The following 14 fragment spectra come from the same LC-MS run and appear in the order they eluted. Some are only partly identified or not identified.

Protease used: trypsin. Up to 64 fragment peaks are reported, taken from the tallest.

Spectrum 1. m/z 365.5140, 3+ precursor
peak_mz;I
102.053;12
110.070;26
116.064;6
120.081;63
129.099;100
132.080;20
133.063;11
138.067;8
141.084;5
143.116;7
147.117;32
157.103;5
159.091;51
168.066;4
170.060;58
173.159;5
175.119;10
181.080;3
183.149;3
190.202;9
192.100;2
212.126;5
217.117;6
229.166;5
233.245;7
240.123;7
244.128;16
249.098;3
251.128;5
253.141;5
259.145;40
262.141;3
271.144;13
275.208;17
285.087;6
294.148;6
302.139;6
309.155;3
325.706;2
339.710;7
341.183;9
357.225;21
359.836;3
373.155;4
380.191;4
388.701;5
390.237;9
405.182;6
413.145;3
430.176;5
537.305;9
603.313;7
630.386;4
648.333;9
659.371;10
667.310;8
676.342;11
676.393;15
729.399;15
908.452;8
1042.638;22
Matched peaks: y2 +KK 275.21, y3 +D 390.24, y4 +F 537.31, y7 +DQQ 908.45, b3 +WDQ 430.18, y5-NH3 648.33, y6-NH3++ 388.70, b3-NH3 413.15, precursor-NH3+++ 359.84, imm(F) 120.08, imm(W) 159.09
Matches:
- WDQQFDKK, probability 0.99
Formula: C50H71N13O15; Calculated mass: 1093.5193 Da; Matched intensity: 23%; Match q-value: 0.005

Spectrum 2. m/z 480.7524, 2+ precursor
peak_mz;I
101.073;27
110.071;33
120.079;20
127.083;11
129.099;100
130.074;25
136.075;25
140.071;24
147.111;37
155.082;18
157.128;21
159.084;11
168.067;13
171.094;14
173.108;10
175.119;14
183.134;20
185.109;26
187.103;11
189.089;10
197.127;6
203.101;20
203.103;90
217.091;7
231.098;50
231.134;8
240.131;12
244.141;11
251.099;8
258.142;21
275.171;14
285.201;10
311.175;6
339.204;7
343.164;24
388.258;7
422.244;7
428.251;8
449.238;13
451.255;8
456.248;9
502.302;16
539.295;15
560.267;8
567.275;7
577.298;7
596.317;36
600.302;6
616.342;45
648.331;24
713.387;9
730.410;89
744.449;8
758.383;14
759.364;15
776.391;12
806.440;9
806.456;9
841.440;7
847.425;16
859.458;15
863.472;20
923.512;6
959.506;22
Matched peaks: y1 +K 147.11, y2 +Q 275.17, y3 +L 388.26, y4 +N 502.30, y6 +LD 730.41, y7 +E 859.46, b2 +TE 231.10, y2-NH3 258.14, y5-NH3 600.30, y6-NH3 713.39, y7-H2O 841.44, a2 203.10, LDN internal 343.16, LDNL internal 456.25
Matches:
- TELDNLQK, probability 0.99
Formula: C40H69N11O16; Calculated mass: 959.4924 Da; Matched intensity: 32%; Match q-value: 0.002

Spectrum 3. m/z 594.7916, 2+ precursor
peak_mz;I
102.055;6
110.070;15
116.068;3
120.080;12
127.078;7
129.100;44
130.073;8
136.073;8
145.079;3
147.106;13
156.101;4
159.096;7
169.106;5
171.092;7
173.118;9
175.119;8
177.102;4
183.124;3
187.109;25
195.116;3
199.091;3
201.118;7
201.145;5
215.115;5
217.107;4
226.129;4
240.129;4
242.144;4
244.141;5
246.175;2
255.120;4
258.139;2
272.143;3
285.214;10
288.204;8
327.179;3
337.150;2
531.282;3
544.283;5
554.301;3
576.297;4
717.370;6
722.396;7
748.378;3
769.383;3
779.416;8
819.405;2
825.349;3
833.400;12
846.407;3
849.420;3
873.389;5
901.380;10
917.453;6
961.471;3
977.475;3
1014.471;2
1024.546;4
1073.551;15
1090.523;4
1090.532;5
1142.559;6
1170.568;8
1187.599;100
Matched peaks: y1 +R 175.12, y2 +I 288.20, y4 +NE 531.28, y5 +W 717.37, y6 +E 846.41, y7 +A 917.45, y8 +R 1073.55, b7 901.38, b8 +I 1014.47, a2 244.14, a7 873.39, imm(E) 102.06
Matches:
- DRAEWNEIR, probability 0.90
Formula: C50H77N17O17; Calculated mass: 1187.5683 Da; Matched intensity: 15%; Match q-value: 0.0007

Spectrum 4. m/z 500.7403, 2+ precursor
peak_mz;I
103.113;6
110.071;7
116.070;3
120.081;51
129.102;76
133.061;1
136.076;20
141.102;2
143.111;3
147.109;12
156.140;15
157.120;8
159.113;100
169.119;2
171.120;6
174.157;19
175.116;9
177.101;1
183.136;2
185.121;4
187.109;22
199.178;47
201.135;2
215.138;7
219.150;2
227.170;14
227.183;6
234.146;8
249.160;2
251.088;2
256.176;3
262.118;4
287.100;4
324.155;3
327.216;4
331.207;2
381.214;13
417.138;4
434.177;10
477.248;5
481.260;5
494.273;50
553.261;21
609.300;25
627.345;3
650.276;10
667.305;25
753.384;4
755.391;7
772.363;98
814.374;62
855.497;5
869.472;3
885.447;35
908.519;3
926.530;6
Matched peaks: y2 +SK 234.15, y3 +F 381.21, y5 +GD 553.26, y6 +N 667.31, y7 +F 814.37, b2 +SV 187.11, y1-H2O 129.10, y6-NH3 650.28, a2 159.11, NGD internal 287.10, imm(F) 120.08
Matches:
- SVFNGDFSK, probability 0.99
Formula: C45H65N11O15; Calculated mass: 999.4662 Da; Matched intensity: 45%; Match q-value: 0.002

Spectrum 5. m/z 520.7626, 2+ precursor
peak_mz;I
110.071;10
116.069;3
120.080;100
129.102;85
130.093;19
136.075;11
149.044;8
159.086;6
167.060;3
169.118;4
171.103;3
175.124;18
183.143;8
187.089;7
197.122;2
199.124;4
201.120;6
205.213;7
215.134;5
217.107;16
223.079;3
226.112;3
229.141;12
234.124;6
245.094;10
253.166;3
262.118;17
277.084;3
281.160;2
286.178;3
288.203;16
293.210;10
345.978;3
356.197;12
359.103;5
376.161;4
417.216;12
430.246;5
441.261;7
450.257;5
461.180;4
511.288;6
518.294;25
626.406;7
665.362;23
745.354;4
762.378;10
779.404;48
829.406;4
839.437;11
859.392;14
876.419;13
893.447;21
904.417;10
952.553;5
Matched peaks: y2 +IR 288.20, y4 +TE 518.29, y5 +F 665.36, y6 +N 779.40, y7 +N 893.45, b2 +FN 262.12, b3 +N 376.16, y6-NH3 762.38, y7-NH3 876.42, b2-NH3 245.09, a2 234.12, imm(F) 120.08
Matches:
- FNNFTEIR, probability 0.99
Formula: C47H69N13O14; Calculated mass: 1039.5087 Da; Matched intensity: 44%; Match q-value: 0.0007

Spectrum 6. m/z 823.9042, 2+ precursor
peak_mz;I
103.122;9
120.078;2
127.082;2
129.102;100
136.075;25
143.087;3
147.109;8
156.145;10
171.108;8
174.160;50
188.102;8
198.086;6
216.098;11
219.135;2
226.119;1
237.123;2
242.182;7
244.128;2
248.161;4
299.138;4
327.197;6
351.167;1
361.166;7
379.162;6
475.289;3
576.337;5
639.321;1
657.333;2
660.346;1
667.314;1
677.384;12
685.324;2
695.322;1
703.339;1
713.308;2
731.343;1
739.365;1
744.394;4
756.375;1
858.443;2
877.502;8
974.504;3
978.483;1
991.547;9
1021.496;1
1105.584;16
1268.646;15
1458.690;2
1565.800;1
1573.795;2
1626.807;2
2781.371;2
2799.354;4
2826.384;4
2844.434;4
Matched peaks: y2 +TK 248.16, y4 +NL 475.29, y5 +T 576.34, y6 +T 677.38, y8 +SI 877.50, y9 +N 991.55, y10 +N 1105.58, y11 +Y 1268.65, b2 +NT 216.10, b3 +Y 379.16, y1-H2O 129.10, b2-H2O 198.09, a2 188.10, a3 351.17, imm(Y) 136.08
Matches:
- NTYYNNSITTNLTK, probability 0.99
Formula: C71H111N19O26; Calculated mass: 1645.7948 Da; Matched intensity: 57%; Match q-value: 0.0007

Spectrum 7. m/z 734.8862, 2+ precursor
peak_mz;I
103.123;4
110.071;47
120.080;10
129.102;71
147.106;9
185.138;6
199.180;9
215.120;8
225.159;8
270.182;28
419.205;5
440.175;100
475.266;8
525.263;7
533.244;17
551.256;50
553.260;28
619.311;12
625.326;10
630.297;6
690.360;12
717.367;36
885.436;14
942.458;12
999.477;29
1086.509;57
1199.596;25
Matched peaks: y5 625.33, y7 +PY 885.44, y8 +G 942.46, y9 +G 999.48, y10 +S 1086.51, y11 +L 1199.60, b3 +GVI 270.18, a2 129.10
Matches:
- GVILSGGPYSVYEK, probability 0.90
Formula: C68H105N15O21; Calculated mass: 1467.7609 Da; Matched intensity: 39%; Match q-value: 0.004

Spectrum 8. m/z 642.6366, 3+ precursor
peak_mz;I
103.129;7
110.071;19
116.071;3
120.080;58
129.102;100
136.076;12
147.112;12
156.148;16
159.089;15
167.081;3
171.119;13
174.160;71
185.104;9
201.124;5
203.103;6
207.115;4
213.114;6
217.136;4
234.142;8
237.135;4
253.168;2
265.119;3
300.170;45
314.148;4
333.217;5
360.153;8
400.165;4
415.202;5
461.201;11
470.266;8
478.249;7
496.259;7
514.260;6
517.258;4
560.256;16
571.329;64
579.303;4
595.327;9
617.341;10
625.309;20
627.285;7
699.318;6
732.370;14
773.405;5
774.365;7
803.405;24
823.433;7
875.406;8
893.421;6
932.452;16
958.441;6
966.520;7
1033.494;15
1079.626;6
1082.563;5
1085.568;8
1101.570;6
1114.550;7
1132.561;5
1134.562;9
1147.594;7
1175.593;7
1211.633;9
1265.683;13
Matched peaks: y1 +K 147.11, y2 +S 234.14, y3 +V 333.22, y4 +H 470.27, y5 +F 617.34, y6 +D 732.37, y7 +A 803.41, y8 +E 932.45, y9 +T 1033.49, y9++ 517.26, y10 +T 1134.56, b4 461.20, b8 893.42, y1-H2O 129.10, y5-H2O++ 300.17, b6-H2O 627.29, b8-H2O 875.41, PFD internal 360.15, DFH internal 400.17, imm(H) 110.07, imm(F) 120.08
Matches:
- TPFDPSFTTEADFHVSK, probability 0.99
Formula: C88H124N20O29; Calculated mass: 1924.8843 Da; Matched intensity: 47%; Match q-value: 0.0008

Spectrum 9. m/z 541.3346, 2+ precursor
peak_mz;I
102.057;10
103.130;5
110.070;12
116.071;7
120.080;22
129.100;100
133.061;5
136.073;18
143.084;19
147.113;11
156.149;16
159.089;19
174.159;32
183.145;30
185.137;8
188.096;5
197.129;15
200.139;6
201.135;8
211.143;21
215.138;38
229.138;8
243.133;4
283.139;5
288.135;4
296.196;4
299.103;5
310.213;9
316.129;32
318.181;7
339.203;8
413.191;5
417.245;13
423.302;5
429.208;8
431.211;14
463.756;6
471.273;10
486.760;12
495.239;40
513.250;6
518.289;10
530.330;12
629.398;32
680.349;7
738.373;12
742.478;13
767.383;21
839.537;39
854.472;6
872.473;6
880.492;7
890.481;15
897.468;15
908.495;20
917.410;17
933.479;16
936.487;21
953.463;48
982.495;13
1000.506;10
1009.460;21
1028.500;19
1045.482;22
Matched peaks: y1 +K 147.11, y3 +GN 318.18, y4 +V 417.25, y5 +L 530.33, y6 +V 629.40, y7 +I 742.48, y8 +P 839.54, b2 +EL 243.13, a1 102.06, a2 215.14
Matches:
- ELPIVLVGNK, probability 0.50
- EIPLVLVGNK, probability 0.50

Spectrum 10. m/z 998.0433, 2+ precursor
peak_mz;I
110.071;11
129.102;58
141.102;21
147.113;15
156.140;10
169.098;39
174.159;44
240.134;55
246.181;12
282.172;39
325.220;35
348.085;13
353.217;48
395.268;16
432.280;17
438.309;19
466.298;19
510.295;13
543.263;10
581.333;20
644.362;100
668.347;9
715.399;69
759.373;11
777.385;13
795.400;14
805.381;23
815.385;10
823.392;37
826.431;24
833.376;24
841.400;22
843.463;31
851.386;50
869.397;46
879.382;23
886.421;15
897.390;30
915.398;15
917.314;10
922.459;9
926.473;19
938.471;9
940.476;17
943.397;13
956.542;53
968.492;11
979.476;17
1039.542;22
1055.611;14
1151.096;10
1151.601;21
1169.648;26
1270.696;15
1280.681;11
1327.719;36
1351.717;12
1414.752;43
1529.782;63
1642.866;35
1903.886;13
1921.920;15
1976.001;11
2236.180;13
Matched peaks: y1 +K 147.11, y2 +V 246.18, y4 +SV 432.28, y6 +PD 644.36, y7 +A 715.40, y8 +Q 843.46, y9 +L 956.54, y10 +V 1055.61, y11 +N 1169.65, y12 +T 1270.70, y13 +G 1327.72, y14 +S 1414.75, y15 +D 1529.78, y16 +L 1642.87, b2 +AP 169.10, b3 +A 240.13, b4 +L 353.22, b5 +L 466.30, b6 +D 581.33, b9 +SGT 826.43, b10 +N 940.48, b11 +V 1039.54, b13 +LQ 1280.68, b14 +A 1351.72, y1-H2O 129.10, b10-H2O 922.46, a2 141.10, a5 438.31, PALL internal 395.27, PALLD internal 510.30
Matches:
- APALLDSGTNVLQAPDSVVK, probability 0.99
Formula: C87H147N23O30; Calculated mass: 1994.0684 Da; Matched intensity: 58%; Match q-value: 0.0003

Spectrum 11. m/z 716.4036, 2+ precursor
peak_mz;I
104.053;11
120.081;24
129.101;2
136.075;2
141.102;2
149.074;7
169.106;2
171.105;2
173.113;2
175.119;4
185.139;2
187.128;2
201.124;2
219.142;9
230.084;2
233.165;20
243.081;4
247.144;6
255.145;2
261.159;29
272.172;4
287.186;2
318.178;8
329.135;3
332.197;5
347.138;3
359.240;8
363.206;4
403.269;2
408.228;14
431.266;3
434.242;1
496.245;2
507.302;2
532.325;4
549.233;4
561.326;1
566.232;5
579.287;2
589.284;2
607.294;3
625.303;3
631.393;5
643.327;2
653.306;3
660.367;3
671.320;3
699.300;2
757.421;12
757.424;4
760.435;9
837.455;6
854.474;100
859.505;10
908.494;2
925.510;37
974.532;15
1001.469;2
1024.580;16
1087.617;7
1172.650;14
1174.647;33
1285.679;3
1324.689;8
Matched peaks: y1 +R 175.12, y3 +AL 359.24, y6 +SVD 660.37, y7 +P 757.42, y8 +P 854.47, y9 +A 925.51, y10 +V 1024.58, b2 +FL 261.16, b3 +F 408.23, a2 233.17, FV internal 247.14, FVA internal 318.18, LFVA internal 431.27, imm(F) 120.08
Matches:
- FLFVAPPSVDALR, probability 0.99
Formula: C69H106N16O17; Calculated mass: 1430.7922 Da; Matched intensity: 55%; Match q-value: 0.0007
Probable co-eluting peptide: MQSLDVEVFLPR (2+), giving y2 272.17, b3 347.14, y4 532.33, y5 631.39, y6 760.44, y7 859.51, y8 974.53, y9 1087.62, y10 1174.65

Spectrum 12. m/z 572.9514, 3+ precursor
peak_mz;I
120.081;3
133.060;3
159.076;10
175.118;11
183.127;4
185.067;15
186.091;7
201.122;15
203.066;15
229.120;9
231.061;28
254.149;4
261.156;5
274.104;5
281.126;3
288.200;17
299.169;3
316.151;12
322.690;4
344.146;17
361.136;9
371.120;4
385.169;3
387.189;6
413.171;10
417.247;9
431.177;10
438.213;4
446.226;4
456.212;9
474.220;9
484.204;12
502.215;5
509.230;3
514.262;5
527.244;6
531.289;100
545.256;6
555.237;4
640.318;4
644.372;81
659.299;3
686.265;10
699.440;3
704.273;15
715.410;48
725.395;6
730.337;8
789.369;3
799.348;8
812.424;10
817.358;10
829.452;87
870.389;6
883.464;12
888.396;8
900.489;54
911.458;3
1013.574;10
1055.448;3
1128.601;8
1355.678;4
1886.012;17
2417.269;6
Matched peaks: y1 +R 175.12, y2 +I 288.20, y3 +E 417.25, y4 +N 531.29, y5 +I 644.37, y5++ 322.69, y6 +A 715.41, y7 +N 829.45, y8 +A 900.49, y9 +L 1013.57, y10 +D 1128.60, b2 +DD 231.06, b3 +L 344.15, b4 +S 431.18, b5 +A 502.22, b7 +SD 704.27, b8 +L 817.36, b9 +A 888.40, y4-NH3 514.26, y7-NH3 812.42, y8-NH3 883.46, b4-H2O 413.17, b5-H2O 484.20, b7-H2O 686.27, b8-H2O 799.35, b9-H2O 870.39, a2 203.07, a3 316.15, a5 474.22, SA internal 159.08, LS internal 201.12, DL internal 229.12, ASD internal 274.10, LAN internal 299.17, SASD internal 361.14, DLSA internal 387.19
Matches:
- DDLSASDLANAINEIR, probability 0.99
Formula: C70H117N21O29; Calculated mass: 1715.8326 Da; Matched intensity: 83%; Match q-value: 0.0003

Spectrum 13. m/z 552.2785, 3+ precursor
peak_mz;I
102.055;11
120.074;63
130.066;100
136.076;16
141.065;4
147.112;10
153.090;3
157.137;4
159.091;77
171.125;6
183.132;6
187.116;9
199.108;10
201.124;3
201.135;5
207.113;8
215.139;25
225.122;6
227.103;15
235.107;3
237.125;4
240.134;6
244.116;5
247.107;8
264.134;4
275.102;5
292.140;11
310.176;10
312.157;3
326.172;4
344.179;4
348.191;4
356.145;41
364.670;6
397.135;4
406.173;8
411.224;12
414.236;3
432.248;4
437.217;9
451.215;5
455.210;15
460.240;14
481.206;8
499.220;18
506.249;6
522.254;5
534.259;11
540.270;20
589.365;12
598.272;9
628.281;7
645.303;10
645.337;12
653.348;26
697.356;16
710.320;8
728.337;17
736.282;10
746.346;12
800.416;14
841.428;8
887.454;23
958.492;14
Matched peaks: y1 +K 147.11, y2 +Y 310.18, y3 +T 411.22, y4 +E 540.27, y5 +L 653.35, y6 +F 800.42, y7 +S 887.45, y8 +A 958.49, b5 598.27, y4-H2O 522.25, b2-H2O 225.12, b4-H2O 451.22, a1 102.06, a2 215.14, LET-H2O internal 326.17, LET internal 344.18, SFL internal 348.19, PEE internal 356.15, imm(Y) 136.08
Matches:
- ELPEEVASFLETYK, probability 0.99
Formula: C76H115N15O26; Calculated mass: 1653.8138 Da; Matched intensity: 31%; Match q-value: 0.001

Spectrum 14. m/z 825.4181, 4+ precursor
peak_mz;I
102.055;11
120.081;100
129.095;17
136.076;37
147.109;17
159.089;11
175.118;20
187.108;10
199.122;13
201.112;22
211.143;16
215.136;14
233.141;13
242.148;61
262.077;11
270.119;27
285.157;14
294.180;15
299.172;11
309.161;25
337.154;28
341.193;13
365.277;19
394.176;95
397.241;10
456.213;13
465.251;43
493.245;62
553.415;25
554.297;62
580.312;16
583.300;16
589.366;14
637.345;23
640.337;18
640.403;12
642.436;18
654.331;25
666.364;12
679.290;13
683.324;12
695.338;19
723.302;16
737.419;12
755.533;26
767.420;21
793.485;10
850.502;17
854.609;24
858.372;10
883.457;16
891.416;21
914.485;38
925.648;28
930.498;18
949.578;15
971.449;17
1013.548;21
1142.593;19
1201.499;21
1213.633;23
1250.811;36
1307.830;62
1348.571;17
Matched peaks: y1 +R 175.12, y5 583.30, y6 +A 654.33, y7 +L 767.42, y8 +F 914.49, y9 +V 1013.55, y10 +E 1142.59, y11 +A 1213.63, b8-H2O 858.37, imm(E) 102.06, imm(F) 120.08
Matches:
- FGDPETQTVLPLLTEDTDLAEVFLAAAEHR, probability 0.90
Formula: C147H228N36O50; Calculated mass: 3297.6405 Da; Matched intensity: 20%; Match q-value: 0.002